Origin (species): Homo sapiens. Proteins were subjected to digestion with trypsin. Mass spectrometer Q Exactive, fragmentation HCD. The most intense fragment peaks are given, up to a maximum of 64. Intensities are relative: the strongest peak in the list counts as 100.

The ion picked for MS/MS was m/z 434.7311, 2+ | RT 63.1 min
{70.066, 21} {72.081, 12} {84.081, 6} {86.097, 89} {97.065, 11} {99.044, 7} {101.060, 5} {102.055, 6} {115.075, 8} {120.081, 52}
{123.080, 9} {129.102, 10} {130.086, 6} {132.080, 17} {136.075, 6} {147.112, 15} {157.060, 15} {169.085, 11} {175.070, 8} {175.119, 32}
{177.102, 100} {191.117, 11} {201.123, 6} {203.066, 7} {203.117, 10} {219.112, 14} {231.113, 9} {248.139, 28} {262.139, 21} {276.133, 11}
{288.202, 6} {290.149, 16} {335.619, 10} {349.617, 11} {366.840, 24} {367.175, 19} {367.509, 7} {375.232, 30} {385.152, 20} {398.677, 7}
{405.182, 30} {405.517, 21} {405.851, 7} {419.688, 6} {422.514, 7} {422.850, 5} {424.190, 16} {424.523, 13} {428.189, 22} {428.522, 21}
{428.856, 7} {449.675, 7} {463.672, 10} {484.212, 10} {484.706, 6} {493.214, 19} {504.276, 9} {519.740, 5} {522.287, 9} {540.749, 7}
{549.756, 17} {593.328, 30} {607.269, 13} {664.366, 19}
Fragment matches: 177.102 = a1+ | 86.097 = imm. L/I | 120.081 = imm. F | 593.328 = y5+ | 248.139 = a2+ | 262.139 = y2+ | 664.366 = y6+ | 290.149 = internal AAF | 147.112 = y1+ | 276.133 = b2+ | 129.102 = y1-H2O+ | 522.287 = y4+ | 504.276 = y4-H2O+ | 130.086 = y1-NH3+ | 84.081 = imm. K-NH3
Peptide call: (+57.02)-FAAFIDK
ID confidence: leaning
Could also be: none close
Observed mass: 867.448 Da